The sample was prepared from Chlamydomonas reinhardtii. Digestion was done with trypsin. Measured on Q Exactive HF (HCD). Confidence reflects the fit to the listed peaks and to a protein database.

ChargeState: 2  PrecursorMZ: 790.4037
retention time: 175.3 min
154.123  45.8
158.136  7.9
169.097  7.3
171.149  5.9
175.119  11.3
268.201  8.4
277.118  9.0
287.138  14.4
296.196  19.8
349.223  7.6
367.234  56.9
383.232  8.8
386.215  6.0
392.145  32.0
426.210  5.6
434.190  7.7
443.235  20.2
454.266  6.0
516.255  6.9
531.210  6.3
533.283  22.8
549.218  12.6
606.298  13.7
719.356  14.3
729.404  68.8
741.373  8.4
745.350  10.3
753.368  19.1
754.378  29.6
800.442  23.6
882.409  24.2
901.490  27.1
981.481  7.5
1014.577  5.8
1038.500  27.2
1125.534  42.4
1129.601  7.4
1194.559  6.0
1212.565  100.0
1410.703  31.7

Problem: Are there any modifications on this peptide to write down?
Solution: No modification to report.

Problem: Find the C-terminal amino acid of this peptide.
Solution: Arginine (R)

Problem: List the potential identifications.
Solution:
1. AAPKSSGVEFYGPNR | 99%

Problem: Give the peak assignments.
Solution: 175.12 -> y1, 386.22 -> y3, 426.21 -> y4-NH3, 443.24 -> y4, 606.30 -> y5, 719.36 -> y13^2, 753.37 -> y6, 882.41 -> y7, 981.48 -> y8, 1038.50 -> y9, 1125.53 -> y10, 1212.57 -> y11

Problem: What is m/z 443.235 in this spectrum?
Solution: m/z 443.235 is y4: the last 4 residues (GPNR), charge 1+.

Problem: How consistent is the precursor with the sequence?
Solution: +8.7 ppm, based on a calculated m/z of 790.3968.

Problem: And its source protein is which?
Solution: Chlorophyll a-b binding protein of LHCII type I, chloroplastic (cabII-1, P14273), residues 27 to 41; the same sequence is also encoded elsewhere (other genes: 4).

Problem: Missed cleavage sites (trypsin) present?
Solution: 1 (after K4).